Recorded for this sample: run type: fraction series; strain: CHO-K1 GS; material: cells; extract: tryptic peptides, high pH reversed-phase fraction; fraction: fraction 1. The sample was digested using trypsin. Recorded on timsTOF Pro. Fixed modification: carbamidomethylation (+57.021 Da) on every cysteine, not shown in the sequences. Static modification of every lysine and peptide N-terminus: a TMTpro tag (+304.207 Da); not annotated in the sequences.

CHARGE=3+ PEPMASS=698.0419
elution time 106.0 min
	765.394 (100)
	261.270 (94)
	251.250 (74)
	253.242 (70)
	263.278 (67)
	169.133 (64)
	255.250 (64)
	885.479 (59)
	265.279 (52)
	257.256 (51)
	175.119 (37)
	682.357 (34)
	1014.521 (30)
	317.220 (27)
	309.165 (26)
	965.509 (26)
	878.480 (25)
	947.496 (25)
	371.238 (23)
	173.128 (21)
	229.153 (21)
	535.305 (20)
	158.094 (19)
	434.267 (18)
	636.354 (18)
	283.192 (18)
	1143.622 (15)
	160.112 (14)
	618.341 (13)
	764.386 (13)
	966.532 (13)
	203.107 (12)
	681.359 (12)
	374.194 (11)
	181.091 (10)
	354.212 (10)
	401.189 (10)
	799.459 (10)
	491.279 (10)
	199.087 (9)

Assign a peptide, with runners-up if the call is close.
ETTELSLESVQAEPVR, high

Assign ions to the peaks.
y1-17 158.094
y1 175.119
y3-17 354.212
y3 371.238
b2 535.305
b3-18 618.341
b3 636.354
y6-17 682.357
b4 765.394
b5 878.480
y8 885.479
b6-18 947.496
b6 965.509
y9 1014.521

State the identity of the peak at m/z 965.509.
You are looking at b6 at m/z 965.509, which corresponds to the first 6 residues (ETTELS), charge 1+.

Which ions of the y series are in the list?
y1, y3, y8 and y9.